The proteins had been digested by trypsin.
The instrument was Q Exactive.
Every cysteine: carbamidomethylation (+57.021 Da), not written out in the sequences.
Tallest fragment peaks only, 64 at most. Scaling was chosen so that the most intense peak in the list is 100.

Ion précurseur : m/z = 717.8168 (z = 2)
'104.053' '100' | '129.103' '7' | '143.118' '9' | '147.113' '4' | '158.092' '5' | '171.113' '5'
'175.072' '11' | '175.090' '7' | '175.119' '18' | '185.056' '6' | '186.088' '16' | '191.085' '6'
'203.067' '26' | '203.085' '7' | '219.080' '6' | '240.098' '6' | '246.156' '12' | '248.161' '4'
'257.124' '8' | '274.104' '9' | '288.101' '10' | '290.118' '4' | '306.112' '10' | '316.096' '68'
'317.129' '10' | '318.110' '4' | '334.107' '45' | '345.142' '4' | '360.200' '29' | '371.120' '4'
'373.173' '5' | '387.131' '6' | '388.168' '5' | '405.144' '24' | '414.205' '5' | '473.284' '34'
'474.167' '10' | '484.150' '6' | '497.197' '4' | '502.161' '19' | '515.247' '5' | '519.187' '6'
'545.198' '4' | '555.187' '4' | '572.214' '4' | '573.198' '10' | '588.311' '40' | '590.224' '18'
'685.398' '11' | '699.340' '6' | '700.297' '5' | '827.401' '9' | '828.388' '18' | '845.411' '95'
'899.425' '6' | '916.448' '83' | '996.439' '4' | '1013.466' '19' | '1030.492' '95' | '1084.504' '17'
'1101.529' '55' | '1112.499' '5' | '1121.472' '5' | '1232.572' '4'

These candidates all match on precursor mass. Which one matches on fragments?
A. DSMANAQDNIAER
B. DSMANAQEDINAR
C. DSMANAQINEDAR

The peptide is DSMANAQEDINAR (B). Match counts for b and y ions: 11 for A, 15 for B and 12 for C.

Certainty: near certain, 99%
Peaks accounted for: y1 (175.119), y2 (246.156), y3 (360.200), y4 (473.284), y5 (588.311), y7 (845.411), y8 (916.448), y9 (1030.492), y10 (1101.529), y11 (1232.572), b2 (203.067), b3 (334.107), b4 (405.144), b5 (519.187), b6 (590.224), y1-NH3 (158.092), y6-H2O (699.340), y7-H2O (827.401), y7-NH3 (828.388), y7-H2O(2+) (414.205), y8-NH3 (899.425), y9-NH3 (1013.466), y10-NH3 (1084.504), b2-H2O (185.056), b3-H2O (316.096), b4-H2O (387.131), b5-NH3 (502.161), b6-H2O (572.214), b6-NH3 (573.198), a2 (175.072), a3 (306.112), int MA-CO (175.090), int AN (186.088), int SM-CO (191.085), int MA (203.085), int SM (219.080), int ANA (257.124), int SMA (290.118), int MAN (317.129), int MANA (388.168), imm(M) (104.053)